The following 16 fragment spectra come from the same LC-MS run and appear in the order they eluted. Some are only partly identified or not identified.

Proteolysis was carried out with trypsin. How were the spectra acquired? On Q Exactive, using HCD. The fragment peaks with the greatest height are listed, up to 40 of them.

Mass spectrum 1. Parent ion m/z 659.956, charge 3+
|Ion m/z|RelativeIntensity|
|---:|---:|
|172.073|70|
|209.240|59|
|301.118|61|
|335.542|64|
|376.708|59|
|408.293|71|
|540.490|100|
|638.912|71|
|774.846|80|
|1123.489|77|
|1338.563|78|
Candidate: NGEEPLTNGN(deam)SDEESKEK
Certainty: low
Other contenders: NGEEPLTN(deam)GNSDEESKEK (very low)
What each peak is, taking the likeliest candidate: 172.073 (b2); 301.118 (b3); 774.846 (y14++); 1123.489 (y10); 1338.563 (y12)

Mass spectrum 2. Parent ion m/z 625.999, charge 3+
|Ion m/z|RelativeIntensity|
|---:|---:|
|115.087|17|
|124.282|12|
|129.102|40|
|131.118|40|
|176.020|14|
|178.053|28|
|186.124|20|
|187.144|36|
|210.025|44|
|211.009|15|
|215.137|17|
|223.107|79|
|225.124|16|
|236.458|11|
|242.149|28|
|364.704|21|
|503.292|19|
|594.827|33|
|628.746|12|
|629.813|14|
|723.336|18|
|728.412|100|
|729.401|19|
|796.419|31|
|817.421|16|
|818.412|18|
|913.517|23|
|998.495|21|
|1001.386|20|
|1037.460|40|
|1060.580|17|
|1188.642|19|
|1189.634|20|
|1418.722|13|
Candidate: LQTGMRGAFGKPQGTVAR via the M+1 peak
Certainty: medium
Other contenders: LQ(deam)TGMRGAFGKPQGTVAR (very low)
What each peak is, taking the likeliest candidate: 225.124 (b2-NH3); 242.149 (b2); 364.704 (y7++); 503.292 (y5); 594.827 (y12++); 728.412 (y7); 729.401 (y14-H2O++); 817.421 (y16++); 913.517 (y9); 1060.580 (y10); 1188.642 (y12)

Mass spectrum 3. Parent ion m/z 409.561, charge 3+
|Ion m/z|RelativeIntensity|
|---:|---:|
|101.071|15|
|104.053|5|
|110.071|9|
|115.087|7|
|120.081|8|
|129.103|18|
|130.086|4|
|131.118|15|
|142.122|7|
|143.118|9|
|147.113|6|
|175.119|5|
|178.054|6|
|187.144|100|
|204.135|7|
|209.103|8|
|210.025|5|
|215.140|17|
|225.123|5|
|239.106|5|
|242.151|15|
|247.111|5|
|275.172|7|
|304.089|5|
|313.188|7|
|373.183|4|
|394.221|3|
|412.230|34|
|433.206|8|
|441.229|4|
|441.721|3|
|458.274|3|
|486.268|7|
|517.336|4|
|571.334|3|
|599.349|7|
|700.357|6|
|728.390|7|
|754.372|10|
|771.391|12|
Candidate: TILQAMR(cit)HAGK
Certainty: fairly high
Modifications: citrullination on R7; Residues the ladder does not order: T1-I2, L3-Q4, M6-R7
What each peak is: 101.071 (Q immonium); 104.053 (M immonium); 110.071 (H immonium); 129.103 (y1-H2O); 130.086 (y1-NH3); 147.113 (y1); 187.144 (a2); 204.135 (y2); 209.103 (HA internal); 215.140 (b2); 242.151 (LQ internal); 275.172 (y3); 313.188 (LQA internal); 394.221 (y4-H2O); 412.230 (y4); 441.721 (y8-NH3++); 700.357 (y6); 754.372 (y7-NH3); 771.391 (y7)

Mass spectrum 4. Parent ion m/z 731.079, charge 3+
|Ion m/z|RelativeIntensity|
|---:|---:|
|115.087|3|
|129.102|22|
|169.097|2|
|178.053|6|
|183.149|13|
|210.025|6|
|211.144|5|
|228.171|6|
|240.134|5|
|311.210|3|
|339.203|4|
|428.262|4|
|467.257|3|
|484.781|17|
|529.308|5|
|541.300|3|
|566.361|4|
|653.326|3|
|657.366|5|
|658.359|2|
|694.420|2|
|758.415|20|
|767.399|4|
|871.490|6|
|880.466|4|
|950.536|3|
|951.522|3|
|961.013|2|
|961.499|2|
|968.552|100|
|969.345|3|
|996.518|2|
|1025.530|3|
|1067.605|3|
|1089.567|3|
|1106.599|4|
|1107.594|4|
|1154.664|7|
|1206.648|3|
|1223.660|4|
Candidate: KVPAAVQ(deam)GERSVPITQTGPVR
Certainty: fairly high
Modifications: deamidation on Q7; Residues the ladder does not order: K1-V2, P3-V6, Q7-R10, G18-R21
What each peak is: 169.097 (PA internal); 211.144 (b2-NH3); 228.171 (b2); 240.134 (PAA internal); 339.203 (b7-H2O++); 428.262 (y4); 484.781 (y9++); 529.308 (y5); 541.300 (PITQT internal); 566.361 (b6); 657.366 (y6); 758.415 (y7); 871.490 (y8); 950.536 (y9-H2O); 951.522 (y9-NH3); 968.552 (y9); 1067.605 (y10); 1106.599 (b11-H2O); 1107.594 (b11-NH3); 1154.664 (y11); 1206.648 (b12-NH3); 1223.660 (b12)

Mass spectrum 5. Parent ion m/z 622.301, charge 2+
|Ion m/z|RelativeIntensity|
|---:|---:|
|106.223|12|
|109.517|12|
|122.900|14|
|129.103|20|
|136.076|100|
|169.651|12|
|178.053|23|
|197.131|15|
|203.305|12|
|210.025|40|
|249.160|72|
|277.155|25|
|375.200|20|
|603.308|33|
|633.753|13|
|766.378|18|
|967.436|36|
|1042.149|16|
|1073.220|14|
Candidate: YLSNYN(deam)LNNK
Certainty: medium
What each peak is: 129.103 (y1-H2O); 136.076 (Y immonium); 249.160 (a2); 277.155 (b2); 375.200 (y3); 603.308 (y5); 766.378 (y6); 967.436 (y8)

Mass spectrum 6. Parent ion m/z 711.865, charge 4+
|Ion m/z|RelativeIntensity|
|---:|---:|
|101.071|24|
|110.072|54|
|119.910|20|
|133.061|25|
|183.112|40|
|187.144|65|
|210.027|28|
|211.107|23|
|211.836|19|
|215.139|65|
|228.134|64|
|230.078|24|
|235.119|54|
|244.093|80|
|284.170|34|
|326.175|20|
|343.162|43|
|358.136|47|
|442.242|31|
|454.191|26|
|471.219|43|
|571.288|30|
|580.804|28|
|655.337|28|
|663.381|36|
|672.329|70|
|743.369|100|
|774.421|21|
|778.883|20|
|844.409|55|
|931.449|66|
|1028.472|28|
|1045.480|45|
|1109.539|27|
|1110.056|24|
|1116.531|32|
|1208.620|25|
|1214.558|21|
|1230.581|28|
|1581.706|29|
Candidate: INDQITITPHIPNRNANSTATESAHK via the M+1 peak
Certainty: fairly high
Modifications: none; Residues the ladder does not order: I1-N2, I5-R14, S23-A24, H25-K26
What each peak is: 101.071 (Q immonium); 110.072 (H immonium); 187.144 (IT-CO internal); 211.107 (b2-NH3); 215.139 (IT internal); 228.134 (b2); 230.078 (ND internal); 235.119 (PH internal); 244.093 (DQ internal); 284.170 (y2); 343.162 (b3); 358.136 (NDQ internal); 442.242 (y4); 454.191 (b4-NH3); 471.219 (b4); 571.288 (y5); 672.329 (y6); 743.369 (y7); 844.409 (y8); 931.449 (y9); 1028.472 (y10-NH3); 1045.480 (y10); 1116.531 (y11); 1230.581 (y12)

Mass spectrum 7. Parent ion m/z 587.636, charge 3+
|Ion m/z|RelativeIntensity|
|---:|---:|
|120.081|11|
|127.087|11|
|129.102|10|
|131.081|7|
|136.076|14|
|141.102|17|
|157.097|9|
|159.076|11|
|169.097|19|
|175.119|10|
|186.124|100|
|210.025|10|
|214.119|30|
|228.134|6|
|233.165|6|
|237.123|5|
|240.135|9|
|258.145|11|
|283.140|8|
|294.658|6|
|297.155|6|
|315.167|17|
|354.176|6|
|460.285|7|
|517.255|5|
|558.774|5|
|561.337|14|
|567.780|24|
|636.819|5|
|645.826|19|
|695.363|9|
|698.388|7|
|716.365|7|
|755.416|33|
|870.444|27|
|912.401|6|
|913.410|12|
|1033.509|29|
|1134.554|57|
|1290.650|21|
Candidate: NVSAVGVTYDGHTALTR
Certainty: high
Modifications: none; Residues the ladder does not order: N1-V2, S3-A4, G6-V7, A14-T16
What each peak is: 129.102 (VG-CO internal); 131.081 (SA-CO internal); 136.076 (Y immonium); 157.097 (VG internal); 159.076 (SA internal); 175.119 (y1); 186.124 (a2); 214.119 (b2); 228.134 (AVG internal); 240.135 (VSA-H2O internal); 258.145 (VSA internal); 283.140 (b3-H2O); 315.167 (SAVG internal); 354.176 (b4-H2O); 460.285 (y4); 517.255 (y9++); 558.774 (y10-H2O++); 561.337 (y5); 567.780 (y10++); 636.819 (y12-H2O++); 645.826 (y12++); 695.363 (y13++); 698.388 (y6); 755.416 (y7); 870.444 (y8); 1033.509 (y9); 1134.554 (y10); 1290.650 (y12)

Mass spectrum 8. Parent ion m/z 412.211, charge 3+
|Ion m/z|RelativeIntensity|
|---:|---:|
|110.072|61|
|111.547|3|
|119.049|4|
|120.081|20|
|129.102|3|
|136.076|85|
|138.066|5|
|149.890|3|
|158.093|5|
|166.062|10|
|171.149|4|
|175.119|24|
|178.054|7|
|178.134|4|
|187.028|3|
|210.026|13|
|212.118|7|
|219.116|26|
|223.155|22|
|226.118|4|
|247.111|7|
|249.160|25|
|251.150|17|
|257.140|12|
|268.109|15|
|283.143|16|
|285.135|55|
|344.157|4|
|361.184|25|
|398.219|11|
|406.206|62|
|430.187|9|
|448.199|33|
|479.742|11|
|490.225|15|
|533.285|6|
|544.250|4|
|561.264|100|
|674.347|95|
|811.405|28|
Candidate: LYFHIAEGER
Certainty: high
Modifications: none; Residues the ladder does not order: L1-Y2, G8-E9
What each peak is: 110.072 (H immonium); 120.081 (F immonium); 136.076 (Y immonium); 158.093 (y1-NH3); 175.119 (y1); 223.155 (HI-CO internal); 249.160 (a2); 251.150 (HI internal); 257.140 (FH-CO internal); 285.135 (FH internal); 344.157 (y3-NH3); 361.184 (y3); 398.219 (FHI internal); 406.206 (y7++); 448.199 (YFH internal); 479.742 (y8++); 490.225 (y4); 561.264 (y5); 674.347 (y6); 811.405 (y7)

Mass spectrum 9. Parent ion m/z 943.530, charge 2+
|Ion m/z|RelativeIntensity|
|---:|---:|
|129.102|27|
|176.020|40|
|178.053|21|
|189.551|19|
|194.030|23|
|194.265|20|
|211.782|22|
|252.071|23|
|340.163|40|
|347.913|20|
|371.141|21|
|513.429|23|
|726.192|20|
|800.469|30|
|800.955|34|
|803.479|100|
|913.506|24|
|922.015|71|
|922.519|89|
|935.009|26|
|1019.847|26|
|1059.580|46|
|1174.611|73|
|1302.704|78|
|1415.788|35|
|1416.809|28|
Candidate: ERALLKDQQPGTFLLR via the M+1 peak
Certainty: fairly high
Modifications: none; Residues the ladder does not order: E1-R2, A3-L4, P10-R16
What each peak is: 340.163 (b3-NH3); 800.469 (y14++); 803.479 (y7); 913.506 (y8-H2O); 1059.580 (y9); 1174.611 (y10); 1302.704 (y11); 1415.788 (y12)

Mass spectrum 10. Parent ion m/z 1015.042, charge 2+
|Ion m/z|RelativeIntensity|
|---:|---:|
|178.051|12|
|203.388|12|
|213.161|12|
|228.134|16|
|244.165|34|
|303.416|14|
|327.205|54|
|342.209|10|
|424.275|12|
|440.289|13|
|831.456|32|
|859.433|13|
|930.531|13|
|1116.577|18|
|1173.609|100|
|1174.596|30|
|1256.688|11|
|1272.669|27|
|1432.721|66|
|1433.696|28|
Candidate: IVN(deam)LRC(cam)VGGEVGATSSLAPK
Certainty: medium
Other contenders: IVNLRC(cam)VGGEVGATSSLAPK via the M+1 peak (very low)
What each peak is, taking the likeliest candidate: 213.161 (b2); 228.134 (VGA internal); 244.165 (y2); 831.456 (y9); 930.531 (y10); 1116.577 (y12); 1173.609 (y13); 1272.669 (y14); 1432.721 (y15)

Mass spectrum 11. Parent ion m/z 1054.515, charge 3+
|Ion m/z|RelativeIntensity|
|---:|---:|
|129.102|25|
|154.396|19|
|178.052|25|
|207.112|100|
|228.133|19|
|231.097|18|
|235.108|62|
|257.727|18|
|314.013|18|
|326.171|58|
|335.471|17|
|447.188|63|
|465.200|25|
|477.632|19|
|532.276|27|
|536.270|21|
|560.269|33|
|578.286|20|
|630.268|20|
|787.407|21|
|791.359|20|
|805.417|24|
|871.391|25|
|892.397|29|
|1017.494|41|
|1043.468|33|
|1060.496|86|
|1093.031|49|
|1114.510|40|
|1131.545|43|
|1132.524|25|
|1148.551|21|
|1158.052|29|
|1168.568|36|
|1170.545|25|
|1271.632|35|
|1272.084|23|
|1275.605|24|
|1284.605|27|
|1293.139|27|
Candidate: SFETLNIEPDIVKTEQADAPATSGDNNR(cit)K
Certainty: low
Other contenders: SFETLNIEPDIVKTEQADAPATSGDNN(deam)RK (very low); SFETLNIEPDIVKTEQADAPATSGDN(deam)NRK (very low)
What each peak is, taking the likeliest candidate: 129.102 (y1-H2O); 207.112 (a2); 228.133 (LN internal); 231.097 (ET internal); 235.108 (b2); 326.171 (PDI internal); 447.188 (b4-H2O); 465.200 (b4); 532.276 (y4); 560.269 (b5-H2O); 578.286 (b5); 787.407 (b7-H2O); 791.359 (y7); 805.417 (b7); 892.397 (y8); 1043.468 (y10-NH3); 1060.496 (y10); 1114.510 (y11-NH3); 1131.545 (y11); 1170.545 (y22-NH3++)

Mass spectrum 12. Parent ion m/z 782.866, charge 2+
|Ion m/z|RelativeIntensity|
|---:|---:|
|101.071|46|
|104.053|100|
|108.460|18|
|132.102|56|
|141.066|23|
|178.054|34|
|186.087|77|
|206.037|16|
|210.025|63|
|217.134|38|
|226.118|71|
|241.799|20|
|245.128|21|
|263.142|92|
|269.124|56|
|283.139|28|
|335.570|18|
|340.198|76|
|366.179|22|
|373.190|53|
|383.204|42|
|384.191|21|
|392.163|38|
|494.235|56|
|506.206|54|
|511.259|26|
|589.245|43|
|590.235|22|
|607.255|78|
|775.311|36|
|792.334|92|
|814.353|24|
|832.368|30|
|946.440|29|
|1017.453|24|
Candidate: ANPFM(ox)N(deam)TPQRQML
Certainty: very low
Other contenders: ANPFM(ox)NTPQ(deam)RQML (very low); ANPFM(ox)NTPQRQ(deam)ML (very low)
What each peak is, taking the likeliest candidate: 101.071 (Q immonium); 104.053 (M immonium); 132.102 (y1); 186.087 (b2); 263.142 (y2); 283.139 (b3); 373.190 (y3-H2O); 392.163 (PFM(ox) internal); 506.206 (NPFM(ox) internal); 775.311 (b7-H2O)

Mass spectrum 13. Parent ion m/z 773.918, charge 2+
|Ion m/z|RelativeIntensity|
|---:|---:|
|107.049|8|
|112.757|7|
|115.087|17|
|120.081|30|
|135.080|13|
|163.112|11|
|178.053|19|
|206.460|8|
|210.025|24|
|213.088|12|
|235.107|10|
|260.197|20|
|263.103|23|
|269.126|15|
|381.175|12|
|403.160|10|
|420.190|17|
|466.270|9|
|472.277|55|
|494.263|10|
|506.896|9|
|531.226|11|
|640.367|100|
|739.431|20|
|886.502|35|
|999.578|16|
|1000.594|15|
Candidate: FDRQ(deam)IFVPAPDIK
Certainty: medium
Other contenders: FDRQIFVPAPDIK via the M+1 peak (very low)
What each peak is, taking the likeliest candidate: 120.081 (F immonium); 213.088 (PD internal); 235.107 (a2); 260.197 (y2); 263.103 (b2); 381.175 (PAPD internal); 472.277 (y4); 494.263 (PAPDI internal); 531.226 (b4-NH3); 640.367 (y6); 739.431 (y7); 886.502 (y8); 999.578 (y9)

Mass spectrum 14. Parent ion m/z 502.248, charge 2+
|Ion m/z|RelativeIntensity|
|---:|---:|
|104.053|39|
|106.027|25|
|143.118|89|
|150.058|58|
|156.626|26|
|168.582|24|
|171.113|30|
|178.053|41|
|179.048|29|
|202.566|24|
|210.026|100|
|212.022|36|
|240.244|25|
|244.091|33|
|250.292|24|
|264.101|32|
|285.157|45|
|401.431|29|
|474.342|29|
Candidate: GLNVDQLNM
Certainty: high
Modifications: none; Residues the ladder does not order: G1-L2, V4-L7
What each peak is: 104.053 (M immonium); 143.118 (a2); 150.058 (y1); 171.113 (b2); 264.101 (y2); 285.157 (b3)

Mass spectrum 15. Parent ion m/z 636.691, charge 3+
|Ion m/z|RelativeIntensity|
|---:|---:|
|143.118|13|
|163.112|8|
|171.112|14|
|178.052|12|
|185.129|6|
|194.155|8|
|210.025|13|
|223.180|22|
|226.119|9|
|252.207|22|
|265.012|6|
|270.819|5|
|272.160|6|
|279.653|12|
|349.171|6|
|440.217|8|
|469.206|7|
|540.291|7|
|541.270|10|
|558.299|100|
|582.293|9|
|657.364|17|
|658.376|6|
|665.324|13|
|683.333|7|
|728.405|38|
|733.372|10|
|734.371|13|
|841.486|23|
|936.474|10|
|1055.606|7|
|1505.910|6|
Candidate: GLTPQDQLTIIAVPQASR
Certainty: fairly high
Modifications: none; Residues the ladder does not order: G1-L2, P4-I10, P14-R18
What each peak is: 143.118 (a2); 171.112 (b2); 185.129 (IA internal); 226.119 (PQ internal); 272.160 (b3); 279.653 (y5++); 469.206 (PQDQ internal); 540.291 (y5-H2O); 541.270 (y5-NH3); 558.299 (y5); 657.364 (y6); 683.333 (PQDQLT internal); 728.405 (y7); 841.486 (y8); 936.474 (b9-H2O)

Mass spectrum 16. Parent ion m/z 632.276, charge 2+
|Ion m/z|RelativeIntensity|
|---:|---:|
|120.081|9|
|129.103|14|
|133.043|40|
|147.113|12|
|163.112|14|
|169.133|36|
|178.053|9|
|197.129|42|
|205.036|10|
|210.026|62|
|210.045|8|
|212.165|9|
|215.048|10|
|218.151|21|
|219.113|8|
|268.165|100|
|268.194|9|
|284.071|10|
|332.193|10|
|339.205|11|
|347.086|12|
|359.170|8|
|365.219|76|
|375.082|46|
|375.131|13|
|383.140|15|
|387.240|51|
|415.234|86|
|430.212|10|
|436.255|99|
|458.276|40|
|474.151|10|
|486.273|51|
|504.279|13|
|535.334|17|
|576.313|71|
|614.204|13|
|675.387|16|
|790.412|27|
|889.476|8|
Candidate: C(pyrocam)AC(cam)VDVPFGGAK
Certainty: medium
What each peak is: 120.081 (F immonium); 129.103 (y1-H2O); 133.043 (C(cam) immonium); 147.113 (y1); 215.048 (b2); 218.151 (y2); 332.193 (y4); 347.086 (a3); 359.170 (PFGG internal); 375.082 (b3); 375.131 (C(cam)VD internal); 430.212 (PFGGA internal); 474.151 (b4); 576.313 (y6); 675.387 (y7); 790.412 (y8); 889.476 (y9)